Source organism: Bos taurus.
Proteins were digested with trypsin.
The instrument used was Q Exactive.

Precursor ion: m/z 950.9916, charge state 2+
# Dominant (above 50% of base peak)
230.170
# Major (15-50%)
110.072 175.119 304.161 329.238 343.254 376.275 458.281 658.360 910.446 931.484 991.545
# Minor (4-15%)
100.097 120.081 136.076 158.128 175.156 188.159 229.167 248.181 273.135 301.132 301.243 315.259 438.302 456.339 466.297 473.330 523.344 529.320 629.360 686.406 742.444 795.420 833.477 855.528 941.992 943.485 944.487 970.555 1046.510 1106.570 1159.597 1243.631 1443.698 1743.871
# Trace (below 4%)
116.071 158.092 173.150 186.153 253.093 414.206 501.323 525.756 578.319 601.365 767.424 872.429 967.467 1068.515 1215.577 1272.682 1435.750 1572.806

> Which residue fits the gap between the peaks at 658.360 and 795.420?
Taking the difference yields 137.060, in agreement with histidine (H), residue mass 137.059.

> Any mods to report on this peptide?
Yes. Modification entry: a TMT 6/10/11-plex tag on the N-terminus, deamidation on N2 and a TMT 6/10/11-plex tag on K12.

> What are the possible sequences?
(+229.16)-LN(+0.98)AEHDGTFYFK(+229.16)
Conf.: 99%
Competing matches: -

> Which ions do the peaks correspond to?
376.275 -> y1+, 523.344 -> y2+, 686.406 -> y3+, 833.477 -> y4+, 991.545 -> y6+, 1106.570 -> y7+, 1243.631 -> y8+, 1443.698 -> y10+, 343.254 -> b1+, 458.281 -> b2+, 529.320 -> b3+, 658.360 -> b4+, 795.420 -> b5+, 910.446 -> b6+, 967.467 -> b7+, 1068.515 -> b8+, 1215.577 -> b9+, 525.756 -> b8-H2O++, 315.259 -> a1+, 501.323 -> a3+, 767.424 -> a5+, 941.992 -> precursor-H2O++, 110.072 -> imm(H), 120.081 -> imm(F), 136.076 -> imm(Y), 230.170 -> intact tag

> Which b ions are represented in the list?
b1, b2, b3, b4, b5, b6, b7, b8 and b9.

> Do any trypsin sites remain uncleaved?
Zero missed sites.

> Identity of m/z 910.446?
Ion b6+ is the peak at m/z 910.446: the first 6 residues (LNAEHD), charge 1+.